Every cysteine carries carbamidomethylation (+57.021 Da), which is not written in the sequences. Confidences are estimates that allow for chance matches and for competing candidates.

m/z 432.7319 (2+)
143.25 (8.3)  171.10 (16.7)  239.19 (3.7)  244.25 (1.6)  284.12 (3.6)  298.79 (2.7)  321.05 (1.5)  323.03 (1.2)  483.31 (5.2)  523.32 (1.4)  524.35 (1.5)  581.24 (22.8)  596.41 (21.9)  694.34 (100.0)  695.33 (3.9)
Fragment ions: 581.24 = y5, 694.34 = y6, 171.10 = b2, 284.12 = b3, 483.31 = y5-H3PO4, 596.41 = y6-H3PO4, 298.79 = y6-H3PO4^2, 523.32 = b6-H3PO4, 143.25 = a2
Shortlist:
* AVIGS[+79.9663]LPK: confident, 99%
Modifications: phosphorylation on S5 | Calculated mass: 863.4518 Da | Explained intensity: 93% | Backbone bonds with an ion: 2 of 7 | Neutral mass: 863.449 Da

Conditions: The sample: organism: Chlamydomonas reinhardtii; material: cells; genotype: tar1-1 mutant; medium: photoautotrophic, nitrogen-deficient, air with 5% CO2. Proteolysis was carried out with trypsin. Note that the instrument was LTQ Orbitrap. Low-resolution MS/MS; allow 0.5 m/z on fragment masses.